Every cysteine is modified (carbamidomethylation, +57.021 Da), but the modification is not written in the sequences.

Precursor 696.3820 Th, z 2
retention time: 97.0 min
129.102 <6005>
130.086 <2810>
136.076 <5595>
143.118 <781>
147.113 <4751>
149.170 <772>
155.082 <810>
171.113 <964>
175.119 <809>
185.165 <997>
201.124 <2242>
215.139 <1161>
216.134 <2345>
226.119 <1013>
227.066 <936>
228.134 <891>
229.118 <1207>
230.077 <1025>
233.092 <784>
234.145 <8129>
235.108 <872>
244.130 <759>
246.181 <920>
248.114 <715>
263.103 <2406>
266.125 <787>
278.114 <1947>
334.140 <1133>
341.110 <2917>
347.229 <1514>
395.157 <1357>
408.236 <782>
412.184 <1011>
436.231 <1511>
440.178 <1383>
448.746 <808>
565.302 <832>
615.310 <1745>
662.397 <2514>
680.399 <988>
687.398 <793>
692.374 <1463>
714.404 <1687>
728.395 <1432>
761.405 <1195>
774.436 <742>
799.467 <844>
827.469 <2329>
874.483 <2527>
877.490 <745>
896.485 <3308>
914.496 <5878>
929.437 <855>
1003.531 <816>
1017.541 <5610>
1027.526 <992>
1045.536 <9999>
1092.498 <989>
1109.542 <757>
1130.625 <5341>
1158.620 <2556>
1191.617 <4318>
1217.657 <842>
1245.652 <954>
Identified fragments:
| m/z | ion |
|---|---|
| 147.113 | y1 |
| 234.145 | y2 |
| 347.229 | y3 |
| 565.302 | y5 |
| 215.139 | b2 |
| 615.310 | b5 |
| 728.395 | b6 |
| 827.469 | b7 |
| 914.496 | b8 |
| 1045.536 | b9 |
| 1158.620 | b10 |
| 1245.652 | b11 |
| 129.102 | y1-H2O |
| 130.086 | y1-NH3 |
| 216.134 | y2-H2O |
| 896.485 | b8-H2O |
| 448.746 | b8-H2O++ |
| 1027.526 | b9-H2O |
| 799.467 | a7 |
| 1017.541 | a9 |
| 1130.625 | a10 |
| 1217.657 | a11 |
| 201.124 | internal IS |
| 229.118 | internal DI |
Putative peptide: LTERDIVSMISK (prob. 0.50) or LTERDLVSMISK (prob. 0.50)
These differ only by I and L, which have the same mass.

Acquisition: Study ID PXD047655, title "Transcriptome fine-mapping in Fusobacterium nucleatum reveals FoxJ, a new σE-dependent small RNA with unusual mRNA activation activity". Sample organism: Fusobacterium nucleatum subsp. nucleatum ATCC 23726. Recorded for this sample: strain: ATCC 23726; material: cells; genome: NZ_CP028109.1. Proteolytic enzyme: trypsin. MS2 spectra: HCD, acquired on Orbitrap Fusion.